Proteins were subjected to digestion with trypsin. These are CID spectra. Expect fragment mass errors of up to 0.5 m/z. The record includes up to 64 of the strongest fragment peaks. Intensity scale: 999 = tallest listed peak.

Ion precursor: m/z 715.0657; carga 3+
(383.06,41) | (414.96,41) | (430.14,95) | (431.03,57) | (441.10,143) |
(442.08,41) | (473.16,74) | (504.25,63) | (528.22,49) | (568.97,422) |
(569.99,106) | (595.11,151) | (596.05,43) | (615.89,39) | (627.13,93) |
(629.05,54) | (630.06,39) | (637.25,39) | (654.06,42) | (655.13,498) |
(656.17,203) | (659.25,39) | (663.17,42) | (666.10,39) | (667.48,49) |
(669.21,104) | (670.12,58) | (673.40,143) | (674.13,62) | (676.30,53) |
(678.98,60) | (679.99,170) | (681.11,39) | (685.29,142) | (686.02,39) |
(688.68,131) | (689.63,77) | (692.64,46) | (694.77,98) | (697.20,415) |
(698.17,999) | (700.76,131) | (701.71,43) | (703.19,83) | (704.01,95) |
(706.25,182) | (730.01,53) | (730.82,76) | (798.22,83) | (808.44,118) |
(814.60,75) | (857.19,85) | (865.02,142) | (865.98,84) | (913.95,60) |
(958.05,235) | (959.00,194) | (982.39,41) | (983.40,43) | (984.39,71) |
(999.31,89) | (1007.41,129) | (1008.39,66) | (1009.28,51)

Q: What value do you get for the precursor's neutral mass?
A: 2142.175 Da, obtained as 3 × (m/z − 1.00728).

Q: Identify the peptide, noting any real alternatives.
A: DLGEIRPILPQLLDEFFK, almost certain, 99%

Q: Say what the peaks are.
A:
b4: 414.96
y3: 441.10
y3 13C: 442.08
b9^2: 504.25
b5: 528.22
y9^2: 568.97
y5: 685.29
y6: 798.22
y13^2: 808.44
y14^2: 865.02
y16^2: 958.05
b17^2: 999.31
b9: 1007.41
b9 13C: 1008.39